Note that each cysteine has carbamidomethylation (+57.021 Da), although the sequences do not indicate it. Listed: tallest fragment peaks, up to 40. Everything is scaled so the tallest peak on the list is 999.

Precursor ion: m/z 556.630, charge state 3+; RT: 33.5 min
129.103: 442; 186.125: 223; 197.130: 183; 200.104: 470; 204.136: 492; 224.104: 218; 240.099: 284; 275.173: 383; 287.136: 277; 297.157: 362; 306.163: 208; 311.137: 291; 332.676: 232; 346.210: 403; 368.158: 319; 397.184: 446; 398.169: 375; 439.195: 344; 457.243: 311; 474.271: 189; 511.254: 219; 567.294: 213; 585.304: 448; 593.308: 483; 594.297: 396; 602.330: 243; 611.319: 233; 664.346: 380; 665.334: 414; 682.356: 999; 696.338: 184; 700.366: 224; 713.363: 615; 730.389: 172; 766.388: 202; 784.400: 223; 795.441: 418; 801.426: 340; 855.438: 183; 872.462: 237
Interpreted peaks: y1-H2O 129.103, y2-H2O 186.125, internal-AQ 200.104, y2 204.136, y3 275.173, internal-SAQ 287.136, y4 346.210, b4 398.169, y5-NH3 457.243, y5 474.271, b5 511.254, y6-NH3 585.304, b6-H2O 594.297, y6 602.330, b7-H2O 665.334, y7-NH3 713.363, y7 730.389, y8-NH3 784.400, y8 801.426, y9-NH3 855.438, y9 872.462
Suggested sequence: (-17.03)-QSAQLTALAAQQQAAGK
Match probability: 0.99
Alternative assignments: none in contention
Mods: cyclisation to pyroglutamate on the N-terminus
Neutral mass: 1666.868 Da

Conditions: The sample originates from Homo sapiens. Peptides were produced with trypsin as the protease. These are HCD spectra.